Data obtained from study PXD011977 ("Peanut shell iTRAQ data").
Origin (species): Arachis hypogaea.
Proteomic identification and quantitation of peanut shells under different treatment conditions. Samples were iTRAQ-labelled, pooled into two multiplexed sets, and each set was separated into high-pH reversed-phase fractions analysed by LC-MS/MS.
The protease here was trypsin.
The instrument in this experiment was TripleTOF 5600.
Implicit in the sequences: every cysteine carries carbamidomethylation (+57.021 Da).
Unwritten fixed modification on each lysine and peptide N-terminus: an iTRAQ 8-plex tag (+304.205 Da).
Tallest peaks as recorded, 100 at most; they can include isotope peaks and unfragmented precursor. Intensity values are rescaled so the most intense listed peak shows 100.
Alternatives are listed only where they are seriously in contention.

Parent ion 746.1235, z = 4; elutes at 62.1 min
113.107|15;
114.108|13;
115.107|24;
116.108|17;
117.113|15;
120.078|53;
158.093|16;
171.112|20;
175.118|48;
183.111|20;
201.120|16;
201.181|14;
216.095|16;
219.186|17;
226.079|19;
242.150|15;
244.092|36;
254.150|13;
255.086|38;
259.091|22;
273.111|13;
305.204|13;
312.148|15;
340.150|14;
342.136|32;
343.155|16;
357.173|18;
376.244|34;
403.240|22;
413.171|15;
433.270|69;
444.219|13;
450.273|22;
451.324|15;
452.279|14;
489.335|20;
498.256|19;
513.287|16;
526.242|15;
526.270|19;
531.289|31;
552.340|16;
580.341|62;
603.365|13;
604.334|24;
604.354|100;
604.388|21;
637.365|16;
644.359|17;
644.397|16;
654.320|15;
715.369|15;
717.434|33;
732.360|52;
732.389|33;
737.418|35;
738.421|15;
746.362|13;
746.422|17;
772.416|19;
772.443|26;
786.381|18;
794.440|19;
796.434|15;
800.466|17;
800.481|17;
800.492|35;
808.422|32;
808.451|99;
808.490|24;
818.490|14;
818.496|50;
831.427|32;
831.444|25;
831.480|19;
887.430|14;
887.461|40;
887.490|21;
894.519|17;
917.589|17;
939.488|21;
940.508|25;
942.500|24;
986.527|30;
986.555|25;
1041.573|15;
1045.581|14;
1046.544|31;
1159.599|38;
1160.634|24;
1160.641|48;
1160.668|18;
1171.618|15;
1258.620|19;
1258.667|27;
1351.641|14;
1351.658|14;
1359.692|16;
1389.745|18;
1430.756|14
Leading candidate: QFLDMPEDALQMVLSQVSDQNLR
Chance of being right: 90%
Modifications: only the fixed ones | Matched intensity: 24% | Order not fixed by the main ion series: L3-D4, P6-A9, L10-M12, L14-Q16, S18-L22
Assigned peaks: 808.451 = b4; 433.270 = b1; 580.341 = b2; 732.360 = y6; 175.118 = y1; 1159.599 = y10; 831.427 = y7; 1258.667 = y11; 115.107 = reporter; 939.488 = b5; 116.108 = reporter; 158.093 = y1-NH3; 552.340 = a2; 113.107 = reporter; 117.113 = reporter; 1351.658 = b9; 114.108 = reporter